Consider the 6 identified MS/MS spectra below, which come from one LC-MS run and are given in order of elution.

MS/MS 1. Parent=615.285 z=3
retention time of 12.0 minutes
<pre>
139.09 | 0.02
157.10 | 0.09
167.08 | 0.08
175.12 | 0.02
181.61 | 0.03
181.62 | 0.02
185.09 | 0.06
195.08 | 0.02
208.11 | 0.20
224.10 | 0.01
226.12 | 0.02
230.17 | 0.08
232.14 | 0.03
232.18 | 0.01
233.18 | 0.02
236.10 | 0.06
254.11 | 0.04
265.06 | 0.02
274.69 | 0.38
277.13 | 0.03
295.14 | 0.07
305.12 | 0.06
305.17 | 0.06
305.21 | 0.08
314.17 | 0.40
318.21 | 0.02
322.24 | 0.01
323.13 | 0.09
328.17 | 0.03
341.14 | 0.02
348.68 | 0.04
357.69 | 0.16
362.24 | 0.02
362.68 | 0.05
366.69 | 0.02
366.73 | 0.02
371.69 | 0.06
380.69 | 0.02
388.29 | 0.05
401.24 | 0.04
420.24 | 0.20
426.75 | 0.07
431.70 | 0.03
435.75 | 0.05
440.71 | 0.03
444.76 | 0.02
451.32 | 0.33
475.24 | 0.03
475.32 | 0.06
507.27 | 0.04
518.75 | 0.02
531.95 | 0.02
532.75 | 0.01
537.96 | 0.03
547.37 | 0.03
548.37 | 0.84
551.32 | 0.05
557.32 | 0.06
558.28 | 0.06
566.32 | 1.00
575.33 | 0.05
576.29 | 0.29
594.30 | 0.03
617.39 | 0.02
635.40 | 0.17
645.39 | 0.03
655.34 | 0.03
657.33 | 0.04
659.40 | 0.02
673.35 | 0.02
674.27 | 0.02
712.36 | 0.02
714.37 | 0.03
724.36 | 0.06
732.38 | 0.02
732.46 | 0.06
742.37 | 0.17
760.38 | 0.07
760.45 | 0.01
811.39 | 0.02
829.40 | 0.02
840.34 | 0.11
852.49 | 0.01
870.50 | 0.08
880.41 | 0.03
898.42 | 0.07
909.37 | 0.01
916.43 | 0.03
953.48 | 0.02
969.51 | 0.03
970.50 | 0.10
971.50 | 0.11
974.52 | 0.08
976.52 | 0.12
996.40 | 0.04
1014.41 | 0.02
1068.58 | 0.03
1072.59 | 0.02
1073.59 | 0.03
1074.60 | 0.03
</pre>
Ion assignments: y1 (451.32) | y2 (548.37) | y2++ (274.69) | y3 (635.40) | y3++ (318.21) | y4 (732.46) | y4++ (366.73) | b1 (420.24) | b2 (507.27) | b3 (674.27) | y3-H2O (617.39) | y5-H3PO4++ (401.24) | y6-H3PO4++ (444.76) | y8-H3PO4 (1072.59) | b3-H3PO4 (576.29) | b4-H3PO4 (673.35) | b5-H3PO4 (760.38) | b5-H2O (840.34) | b7-H3PO4 (1014.41) | whole tag (305.21)
Potential peptides:
* [TMTpro]-DSS[Phospho]PSSS[Phospho]PSPK[TMTpro] (95%)

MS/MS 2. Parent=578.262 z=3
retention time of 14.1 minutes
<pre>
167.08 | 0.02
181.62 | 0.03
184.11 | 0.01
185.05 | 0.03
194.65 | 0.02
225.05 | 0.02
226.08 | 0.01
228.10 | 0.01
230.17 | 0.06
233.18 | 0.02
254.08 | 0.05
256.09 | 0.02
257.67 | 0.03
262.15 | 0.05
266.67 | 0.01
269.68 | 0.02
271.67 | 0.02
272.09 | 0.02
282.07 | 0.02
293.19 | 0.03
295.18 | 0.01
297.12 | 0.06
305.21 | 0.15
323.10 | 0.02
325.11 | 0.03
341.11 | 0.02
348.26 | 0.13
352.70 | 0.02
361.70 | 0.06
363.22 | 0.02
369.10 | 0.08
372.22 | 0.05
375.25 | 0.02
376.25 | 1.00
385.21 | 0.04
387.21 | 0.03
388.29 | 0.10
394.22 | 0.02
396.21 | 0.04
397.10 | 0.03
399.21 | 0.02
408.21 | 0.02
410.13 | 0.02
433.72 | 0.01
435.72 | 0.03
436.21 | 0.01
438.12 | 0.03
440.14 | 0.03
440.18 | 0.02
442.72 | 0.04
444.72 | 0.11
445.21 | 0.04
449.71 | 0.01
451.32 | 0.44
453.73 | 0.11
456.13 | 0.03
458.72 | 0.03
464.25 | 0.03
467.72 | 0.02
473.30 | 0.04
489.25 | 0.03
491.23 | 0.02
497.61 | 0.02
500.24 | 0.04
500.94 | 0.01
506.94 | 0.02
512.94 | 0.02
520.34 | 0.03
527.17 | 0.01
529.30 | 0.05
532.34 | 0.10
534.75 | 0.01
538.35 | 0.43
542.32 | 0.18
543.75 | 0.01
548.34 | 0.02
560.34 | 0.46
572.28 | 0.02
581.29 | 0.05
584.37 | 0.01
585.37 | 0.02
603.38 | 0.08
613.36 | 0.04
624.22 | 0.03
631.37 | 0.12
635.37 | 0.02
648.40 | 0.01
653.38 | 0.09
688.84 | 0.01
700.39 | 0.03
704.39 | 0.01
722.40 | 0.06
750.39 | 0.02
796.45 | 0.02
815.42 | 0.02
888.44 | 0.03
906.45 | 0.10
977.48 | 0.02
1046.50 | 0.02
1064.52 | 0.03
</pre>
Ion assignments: y1 (451.32) | y2 (538.35) | y2++ (269.68) | y3 (653.38) | b1 (376.25) | b2 (473.30) | b3 (560.34) | b4 (631.37) | y2-H2O (520.34) | y3-H2O (635.37) | y4-H3PO4 (722.40) | y4-H3PO4++ (361.70) | b3-H2O (542.32) | b4-H2O (613.36) | b5-H3PO4 (700.39) | b6-H3PO4 (815.42) | a1 (348.26) | a3 (532.34) | a4 (603.38) | whole tag (305.21)
Potential peptides:
* [TMTpro]-APSAS[Phospho]DS[Phospho]DSK[TMTpro] (98%)

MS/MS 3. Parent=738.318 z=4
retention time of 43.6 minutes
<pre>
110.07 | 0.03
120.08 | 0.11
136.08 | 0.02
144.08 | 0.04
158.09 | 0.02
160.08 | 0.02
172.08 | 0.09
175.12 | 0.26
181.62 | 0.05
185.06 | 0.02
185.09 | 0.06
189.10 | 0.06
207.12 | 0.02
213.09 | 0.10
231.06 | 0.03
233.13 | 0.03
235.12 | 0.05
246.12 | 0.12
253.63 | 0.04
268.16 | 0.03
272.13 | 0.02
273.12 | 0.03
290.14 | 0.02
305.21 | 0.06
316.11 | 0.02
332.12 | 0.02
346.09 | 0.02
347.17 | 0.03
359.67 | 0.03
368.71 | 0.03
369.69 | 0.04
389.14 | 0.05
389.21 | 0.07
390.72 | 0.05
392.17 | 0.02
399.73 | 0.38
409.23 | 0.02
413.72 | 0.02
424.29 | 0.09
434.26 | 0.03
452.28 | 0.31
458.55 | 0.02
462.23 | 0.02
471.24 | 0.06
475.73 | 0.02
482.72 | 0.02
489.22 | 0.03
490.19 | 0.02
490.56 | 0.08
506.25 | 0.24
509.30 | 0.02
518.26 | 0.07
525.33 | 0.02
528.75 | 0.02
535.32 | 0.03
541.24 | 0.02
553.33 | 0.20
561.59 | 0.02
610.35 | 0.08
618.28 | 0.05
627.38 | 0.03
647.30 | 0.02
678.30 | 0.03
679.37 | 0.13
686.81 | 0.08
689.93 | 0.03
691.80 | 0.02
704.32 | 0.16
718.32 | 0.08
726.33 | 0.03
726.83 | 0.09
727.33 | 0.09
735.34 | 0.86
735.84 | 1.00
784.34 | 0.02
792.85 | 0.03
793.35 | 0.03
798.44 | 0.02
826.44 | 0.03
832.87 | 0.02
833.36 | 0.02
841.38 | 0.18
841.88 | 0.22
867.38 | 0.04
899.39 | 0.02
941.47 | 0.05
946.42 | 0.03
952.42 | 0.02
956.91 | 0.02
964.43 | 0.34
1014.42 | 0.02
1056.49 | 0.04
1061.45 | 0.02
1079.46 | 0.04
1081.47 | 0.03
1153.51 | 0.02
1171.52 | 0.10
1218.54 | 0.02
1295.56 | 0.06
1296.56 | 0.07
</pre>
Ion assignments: y1 (175.12) | y2 (290.14) | y3 (389.21) | y4 (518.26) | y5 (647.30) | y6 (704.32) | y7 (867.38) | y8 (964.43) | y8++ (482.72) | y9 (1079.46) | y10++ (618.28) | y11++ (686.81) | y12++ (735.34) | y12+++ (490.56) | y13++ (792.85) | y14++ (841.38) | b1 (452.28) | b2 (553.33) | b3 (610.35) | y1-NH3 (158.09) | y2-H2O (272.13) | y2-NH3 (273.12) | y8-H2O (946.42) | y9-H2O (1061.45) | y10-NH3 (1218.54) | y11-NH3++ (678.30) | y12-H2O++ (726.33) | y12-NH3++ (726.83) | y13-NH3++ (784.34) | y14-NH3++ (832.87) | b2-H2O (535.32) | b4-H3PO4 (679.37) | b5-H3PO4 (826.44) | b6-H3PO4 (941.47) | b7-H3PO4 (1056.49) | b8-H3PO4 (1171.52) | a1 (424.29) | a2 (525.33) | internal DP-CO (185.09) | internal PH-CO (207.12) | internal DP (213.09) | internal DD (231.06) | internal PH (235.12) | internal GEE (316.11) | internal DDD (346.09) | internal DPHR (506.25) | internal PDPHRD (718.32) | immonium H (110.07) | immonium F (120.08) | immonium Y (136.08) | whole tag (305.21) | y12-NH3++ M+1 (727.33) | y12++ M+1 (735.84) | y13++ M+1 (793.35) | y14++ M+1 (841.88)
Potential peptides:
* [TMTpro]-FTGS[Phospho]FDDDPDPHRDPYGEEVDR (99%)

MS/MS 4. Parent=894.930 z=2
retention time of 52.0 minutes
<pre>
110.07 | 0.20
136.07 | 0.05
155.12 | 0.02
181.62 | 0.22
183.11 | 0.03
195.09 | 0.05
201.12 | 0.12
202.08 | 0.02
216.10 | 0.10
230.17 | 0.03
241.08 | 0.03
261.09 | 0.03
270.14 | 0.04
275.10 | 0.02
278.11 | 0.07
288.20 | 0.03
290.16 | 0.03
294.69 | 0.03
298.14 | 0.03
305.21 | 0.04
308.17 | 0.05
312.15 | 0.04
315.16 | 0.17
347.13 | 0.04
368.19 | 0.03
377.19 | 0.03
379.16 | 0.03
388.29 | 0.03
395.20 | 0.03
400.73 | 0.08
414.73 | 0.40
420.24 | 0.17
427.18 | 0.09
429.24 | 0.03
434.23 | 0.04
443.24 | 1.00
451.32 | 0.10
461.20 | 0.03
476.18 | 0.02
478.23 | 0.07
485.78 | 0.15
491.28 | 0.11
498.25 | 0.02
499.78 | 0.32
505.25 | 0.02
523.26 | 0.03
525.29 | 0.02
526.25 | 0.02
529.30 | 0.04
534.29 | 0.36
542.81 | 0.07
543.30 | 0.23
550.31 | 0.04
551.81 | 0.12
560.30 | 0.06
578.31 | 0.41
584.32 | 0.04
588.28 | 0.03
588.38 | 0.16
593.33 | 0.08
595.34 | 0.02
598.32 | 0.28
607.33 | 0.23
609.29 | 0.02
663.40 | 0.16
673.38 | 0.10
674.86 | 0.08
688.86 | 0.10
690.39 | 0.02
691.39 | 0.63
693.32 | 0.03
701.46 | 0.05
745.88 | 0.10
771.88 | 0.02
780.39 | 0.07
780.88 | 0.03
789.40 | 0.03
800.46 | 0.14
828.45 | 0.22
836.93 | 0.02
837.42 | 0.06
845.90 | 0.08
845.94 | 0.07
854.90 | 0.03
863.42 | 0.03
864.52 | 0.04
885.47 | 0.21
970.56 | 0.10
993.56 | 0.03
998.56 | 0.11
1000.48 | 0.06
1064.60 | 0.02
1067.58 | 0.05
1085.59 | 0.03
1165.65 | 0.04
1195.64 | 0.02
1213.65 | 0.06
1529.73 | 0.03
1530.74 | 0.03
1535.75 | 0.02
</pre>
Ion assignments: b1 (420.24) | b2 (491.28) | b3 (578.31) | b4 (691.39) | b5 (828.45) | b6 (885.47) | b6++ (443.24) | b7 (998.56) | b7++ (499.78) | b8 (1085.59) | b8++ (543.30) | b9 (1213.65) | b9++ (607.33) | b10++ (688.86) | b11++ (745.88) | y2-H3PO4 (201.12) | y3-H3PO4 (315.16) | y4-H3PO4 (478.23) | y6-H3PO4 (693.32) | y8-H3PO4 (863.42) | y9-H3PO4 (1000.48) | b3-H2O (560.30) | b4-H2O (673.38) | b6-H2O++ (434.23) | b8-H2O (1067.58) | b8-H2O++ (534.29) | b9-H2O (1195.64) | b9-H2O++ (598.32) | b12-H3PO4++ (780.39) | a3 (550.31) | a4 (663.40) | a5 (800.46) | a7 (970.56) | precursor-H3PO4++ (845.94) | internal HG (195.09) | internal SQ (216.10) | internal YN (278.11) | internal LHG (308.17) | internal SQY (379.16) | internal SLHG (395.20) | immonium H (110.07) | immonium Y (136.07) | whole tag (305.21)
Potential peptides:
* [TMTpro]-DASLHGLSQYNS[Phospho]L (99%)

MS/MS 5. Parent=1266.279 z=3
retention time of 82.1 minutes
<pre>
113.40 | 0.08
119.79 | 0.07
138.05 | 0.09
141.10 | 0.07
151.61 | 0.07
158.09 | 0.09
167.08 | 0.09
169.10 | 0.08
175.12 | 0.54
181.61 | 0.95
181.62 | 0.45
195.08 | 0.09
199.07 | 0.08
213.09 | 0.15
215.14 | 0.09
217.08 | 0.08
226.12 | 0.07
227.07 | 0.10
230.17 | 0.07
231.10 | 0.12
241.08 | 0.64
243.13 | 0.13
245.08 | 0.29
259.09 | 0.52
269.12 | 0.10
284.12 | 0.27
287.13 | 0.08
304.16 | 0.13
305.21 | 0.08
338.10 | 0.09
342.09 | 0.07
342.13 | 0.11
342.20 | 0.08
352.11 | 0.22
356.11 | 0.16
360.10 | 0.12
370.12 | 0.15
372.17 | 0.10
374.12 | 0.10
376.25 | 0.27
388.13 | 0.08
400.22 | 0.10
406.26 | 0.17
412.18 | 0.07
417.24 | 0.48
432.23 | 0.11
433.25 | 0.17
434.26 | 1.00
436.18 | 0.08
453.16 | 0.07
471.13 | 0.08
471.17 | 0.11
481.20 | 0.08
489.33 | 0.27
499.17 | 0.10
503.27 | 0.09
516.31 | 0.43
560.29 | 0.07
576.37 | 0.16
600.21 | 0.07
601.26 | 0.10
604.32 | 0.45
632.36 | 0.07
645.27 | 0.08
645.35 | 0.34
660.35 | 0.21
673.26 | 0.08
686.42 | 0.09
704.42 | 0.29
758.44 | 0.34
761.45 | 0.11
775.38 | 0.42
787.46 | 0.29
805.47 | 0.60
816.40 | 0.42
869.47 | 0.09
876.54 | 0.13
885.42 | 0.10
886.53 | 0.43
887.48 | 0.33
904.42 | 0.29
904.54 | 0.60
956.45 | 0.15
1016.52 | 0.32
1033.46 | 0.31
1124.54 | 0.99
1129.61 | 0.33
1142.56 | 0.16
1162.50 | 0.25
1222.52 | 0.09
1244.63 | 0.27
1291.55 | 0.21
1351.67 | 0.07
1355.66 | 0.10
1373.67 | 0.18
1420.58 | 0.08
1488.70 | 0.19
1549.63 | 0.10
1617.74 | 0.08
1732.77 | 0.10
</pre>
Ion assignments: y1 (175.12) | y3 (432.23) | y4 (503.27) | y5 (604.32) | y7 (816.40) | y11 (1222.52) | b1 (376.25) | b2 (489.33) | b3 (576.37) | b4 (704.42) | b5 (805.47) | b6 (904.54) | y1-NH3 (158.09) | y8-H3PO4 (885.42) | y9-H3PO4 (956.45) | y11-H3PO4 (1124.54) | y14-H3PO4 (1351.67) | b4-H2O (686.42) | b5-H2O (787.46) | b6-H2O (886.53) | a6 (876.54) | internal PAD (284.12) | whole tag (305.21)
Potential peptides:
* [TMTpro]-ALSQTVPSSGTNGVSLPADC[Carbamidomethyl]TGAVPAAS[Phospho]PDTAAWR (90%)

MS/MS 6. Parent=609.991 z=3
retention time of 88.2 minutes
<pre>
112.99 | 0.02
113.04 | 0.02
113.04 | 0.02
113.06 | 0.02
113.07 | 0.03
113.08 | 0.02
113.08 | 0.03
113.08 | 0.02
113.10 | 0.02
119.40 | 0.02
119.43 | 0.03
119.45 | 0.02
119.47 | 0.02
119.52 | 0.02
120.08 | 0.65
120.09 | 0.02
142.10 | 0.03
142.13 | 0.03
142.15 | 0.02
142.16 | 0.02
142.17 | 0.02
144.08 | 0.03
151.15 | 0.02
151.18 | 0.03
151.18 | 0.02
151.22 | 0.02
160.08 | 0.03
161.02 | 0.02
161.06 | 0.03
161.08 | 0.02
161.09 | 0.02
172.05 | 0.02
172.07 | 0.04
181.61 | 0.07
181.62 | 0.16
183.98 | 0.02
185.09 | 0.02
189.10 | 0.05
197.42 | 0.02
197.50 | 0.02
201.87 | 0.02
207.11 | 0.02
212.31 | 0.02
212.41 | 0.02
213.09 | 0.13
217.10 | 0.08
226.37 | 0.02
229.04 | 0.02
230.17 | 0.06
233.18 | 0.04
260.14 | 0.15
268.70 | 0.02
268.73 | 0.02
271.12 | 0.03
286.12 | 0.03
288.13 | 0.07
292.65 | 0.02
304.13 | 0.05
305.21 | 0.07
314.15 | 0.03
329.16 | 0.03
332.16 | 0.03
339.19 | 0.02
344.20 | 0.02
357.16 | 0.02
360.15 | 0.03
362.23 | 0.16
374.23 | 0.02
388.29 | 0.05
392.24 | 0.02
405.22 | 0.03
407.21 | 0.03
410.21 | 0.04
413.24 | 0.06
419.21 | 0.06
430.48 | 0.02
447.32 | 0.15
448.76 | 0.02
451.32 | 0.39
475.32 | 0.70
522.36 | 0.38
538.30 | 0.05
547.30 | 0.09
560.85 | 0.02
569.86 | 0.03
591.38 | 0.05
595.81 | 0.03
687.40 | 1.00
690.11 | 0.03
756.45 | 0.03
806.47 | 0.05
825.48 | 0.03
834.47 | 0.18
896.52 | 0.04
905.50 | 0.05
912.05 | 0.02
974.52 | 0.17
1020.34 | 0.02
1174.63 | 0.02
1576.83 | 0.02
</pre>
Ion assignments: y1 (451.32) | y2 (522.36) | y4 (756.45) | b1 (362.23) | b2 (475.32) | b4 (687.40) | b5 (834.47) | b6 (905.50) | y3-H2O (591.38) | y5-H3PO4 (825.48) | y5-H3PO4++ (413.24) | y6-H3PO4 (896.52) | y6-H3PO4++ (448.76) | b7-H3PO4 (974.52) | a2 (447.32) | a5 (806.47) | internal PD-CO (185.09) | internal PD (213.09) | internal PDF (360.15) | immonium F (120.08) | whole tag (305.21)
Potential peptides:
* [TMTpro]-GLPDFAS[Phospho]FSAK[TMTpro] (95%)

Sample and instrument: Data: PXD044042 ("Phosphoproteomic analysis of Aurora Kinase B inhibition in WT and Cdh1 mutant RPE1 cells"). Organism: Homo sapiens. Protease: trypsin. Note that the data were acquired on Orbitrap Eclipse with HCD fragmentation.